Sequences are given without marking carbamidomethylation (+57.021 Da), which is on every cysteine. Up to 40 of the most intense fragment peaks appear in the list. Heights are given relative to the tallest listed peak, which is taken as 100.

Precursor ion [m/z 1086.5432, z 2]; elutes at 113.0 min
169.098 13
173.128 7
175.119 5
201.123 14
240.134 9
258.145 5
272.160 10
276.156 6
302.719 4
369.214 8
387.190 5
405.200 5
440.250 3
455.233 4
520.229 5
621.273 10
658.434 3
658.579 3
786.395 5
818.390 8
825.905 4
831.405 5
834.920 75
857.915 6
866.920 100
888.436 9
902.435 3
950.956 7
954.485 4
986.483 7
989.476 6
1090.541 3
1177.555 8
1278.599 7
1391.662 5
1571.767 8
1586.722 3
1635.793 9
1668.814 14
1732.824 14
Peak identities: y2 at 276.16 | y3 at 405.20 | y4 at 520.23 | y5 at 621.27 | y7 at 831.41 | y8 at 888.44 | y9 at 989.48 | y10 at 1090.54 | y11 at 1177.56 | y12 at 1278.60 | y15 at 1635.79 | y15(2+) at 818.39 | y16 at 1732.82 | y16(2+) at 866.92 | y17(2+) at 902.44 | y18(2+) at 950.96 | y19(2+) at 986.48 | b2 at 201.12 | b3 at 272.16 | b4 at 369.21 | b5 at 440.25 | y2-H2O at 258.15 | y3-H2O at 387.19 | y15-CH4SO(2+) at 786.40 | y16-CH4SO(2+) at 834.92 | y16-H2O(2+) at 857.92 | y19-CH4SO(2+) at 954.49 | a2 at 173.13 | int AP at 169.10 | int APA at 240.13 | int PPM[Oxidation]L at 455.23
Leading candidate: SIAPAPPM[Oxidation]LTSTTGPITDEEK 0.99
PTMs: oxidation on M8
Chemical formula: C93H154N22O35S
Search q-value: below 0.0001
Protein match: Kinesin heavy chain (unc-116, P34540)
Position in protein: 408-428
Precursor neutral mass: 2171.072 Da

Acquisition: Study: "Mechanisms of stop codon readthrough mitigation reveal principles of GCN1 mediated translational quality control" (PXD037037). The study's record names Caenorhabditis elegans and Homo sapiens. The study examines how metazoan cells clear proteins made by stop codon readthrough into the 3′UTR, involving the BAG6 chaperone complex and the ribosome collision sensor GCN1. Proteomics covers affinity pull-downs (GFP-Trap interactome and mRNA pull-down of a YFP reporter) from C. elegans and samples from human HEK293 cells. Proteolysis: trypsin. Setup: Q Exactive HF, HCD.